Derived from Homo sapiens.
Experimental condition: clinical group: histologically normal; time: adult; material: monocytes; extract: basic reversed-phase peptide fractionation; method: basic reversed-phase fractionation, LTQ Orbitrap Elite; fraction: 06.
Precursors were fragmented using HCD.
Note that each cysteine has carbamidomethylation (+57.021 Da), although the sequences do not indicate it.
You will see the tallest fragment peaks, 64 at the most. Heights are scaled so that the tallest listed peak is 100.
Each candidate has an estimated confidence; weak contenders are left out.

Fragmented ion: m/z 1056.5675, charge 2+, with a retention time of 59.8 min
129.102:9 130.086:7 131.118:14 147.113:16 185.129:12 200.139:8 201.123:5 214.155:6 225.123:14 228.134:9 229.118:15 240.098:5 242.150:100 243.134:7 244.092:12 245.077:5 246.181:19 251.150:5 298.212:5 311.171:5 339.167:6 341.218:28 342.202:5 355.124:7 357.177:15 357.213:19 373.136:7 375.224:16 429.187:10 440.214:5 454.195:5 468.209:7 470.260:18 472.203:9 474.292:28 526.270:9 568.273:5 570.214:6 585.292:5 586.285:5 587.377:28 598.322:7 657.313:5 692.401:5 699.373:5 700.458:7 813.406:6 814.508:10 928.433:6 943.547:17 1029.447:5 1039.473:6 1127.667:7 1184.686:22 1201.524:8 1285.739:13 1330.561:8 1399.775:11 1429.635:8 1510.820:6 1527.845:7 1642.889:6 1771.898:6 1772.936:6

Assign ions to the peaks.
147.113 y1+ | 246.181 y2+ | 375.224 y3+ | 474.292 y4+ | 587.377 y5+ | 700.458 y6+ | 814.508 y7+ | 943.547 y8+ | 1127.667 y10+ | 1184.686 y11+ | 1285.739 y12+ | 1399.775 y13+ | 1527.845 y14+ | 1771.898 y16+ | 242.150 b2+ | 341.218 b3+ | 470.260 b4+ | 585.292 b5+ | 928.433 b8+ | 129.102 y1-H2O+ | 130.086 y1-NH3+ | 357.213 y3-H2O+ | 1510.820 y14-NH3+ | 225.123 b2-NH3+ | 1039.473 b10-NH3+ | 214.155 a2+ | 185.129 AI internal | 200.139 QV-CO internal | 201.123 VE-CO internal | 228.134 QV internal | 229.118 VE internal | 243.134 IE internal | 244.092 DQ internal | 245.077 ED internal | 339.167 QVE-H2O internal | 342.202 IVE internal | 355.124 EDQ-H2O internal | 357.177 QVE internal | 373.136 EDQ internal | 472.203 QVED internal

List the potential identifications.
* IQVEDQNTGAIENIIVEVK (confidence 0.99)

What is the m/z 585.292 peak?
At m/z 585.292: b5+, corresponding to the first 5 residues (IQVED), charge 1+.

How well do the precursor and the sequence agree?
Calculated m/z 1056.5628 implies an error of +4.5 ppm.

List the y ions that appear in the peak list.
y1, y2, y3, y4, y5, y6, y7, y8, y10, y11, y12, y13, y14 and y16.